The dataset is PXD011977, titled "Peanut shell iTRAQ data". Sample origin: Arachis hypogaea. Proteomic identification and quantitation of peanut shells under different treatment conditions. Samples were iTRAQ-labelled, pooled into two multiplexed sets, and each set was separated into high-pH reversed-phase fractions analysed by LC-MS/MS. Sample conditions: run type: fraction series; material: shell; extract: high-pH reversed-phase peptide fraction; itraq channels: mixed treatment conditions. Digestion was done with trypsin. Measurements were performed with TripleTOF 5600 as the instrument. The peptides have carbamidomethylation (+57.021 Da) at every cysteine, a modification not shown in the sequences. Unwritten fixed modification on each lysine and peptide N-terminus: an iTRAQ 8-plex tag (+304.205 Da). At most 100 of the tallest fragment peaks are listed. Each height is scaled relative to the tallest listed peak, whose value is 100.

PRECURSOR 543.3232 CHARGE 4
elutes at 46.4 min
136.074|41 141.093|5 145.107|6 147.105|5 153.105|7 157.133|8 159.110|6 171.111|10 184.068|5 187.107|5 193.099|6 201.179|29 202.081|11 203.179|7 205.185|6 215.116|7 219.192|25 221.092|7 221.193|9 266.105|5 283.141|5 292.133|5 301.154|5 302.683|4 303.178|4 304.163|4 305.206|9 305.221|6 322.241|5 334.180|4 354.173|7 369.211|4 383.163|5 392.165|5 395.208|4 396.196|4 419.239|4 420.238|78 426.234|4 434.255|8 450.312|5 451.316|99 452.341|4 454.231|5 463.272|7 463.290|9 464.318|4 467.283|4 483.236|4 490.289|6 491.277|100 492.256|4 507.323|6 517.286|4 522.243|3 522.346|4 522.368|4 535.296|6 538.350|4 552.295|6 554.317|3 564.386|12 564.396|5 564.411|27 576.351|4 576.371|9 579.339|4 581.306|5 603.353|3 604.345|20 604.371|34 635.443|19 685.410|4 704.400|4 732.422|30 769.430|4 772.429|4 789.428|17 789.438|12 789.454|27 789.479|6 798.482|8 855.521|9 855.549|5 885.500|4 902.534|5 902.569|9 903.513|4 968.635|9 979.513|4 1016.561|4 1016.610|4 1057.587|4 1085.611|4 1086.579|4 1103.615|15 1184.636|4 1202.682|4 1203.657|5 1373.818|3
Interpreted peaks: {"451.316": "y(1)", "564.396": "y(2)", "635.443": "y(3)", "855.521": "y(5)", "420.238": "b(1)", "491.277": "b(2)", "604.371": "b(3)", "732.422": "b(4)", "789.438": "b(5)", "902.534": "b(6)", "1016.561": "b(7)", "1103.615": "b(8)", "1202.682": "b(9)", "772.429": "b(5)-NH3", "885.500": "b(6)-NH3", "1085.611": "b(8)-H2O", "1086.579": "b(8)-NH3", "1184.636": "b(9)-H2O", "463.290": "a(2)", "576.371": "a(3)", "171.111": "int. GL", "187.107": "int. SV", "193.099": "int. GY-CO", "202.081": "int. NS", "221.092": "int. GY", "136.074": "immonium Y"}
Possible sequences:
1. DALQGLNSVIGYAIK (confidence 99%)
Calculated mass: 2169.2619 Da
Bonds covered: 13 of 14
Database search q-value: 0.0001
Order not fixed by the main ion series: G11-Y12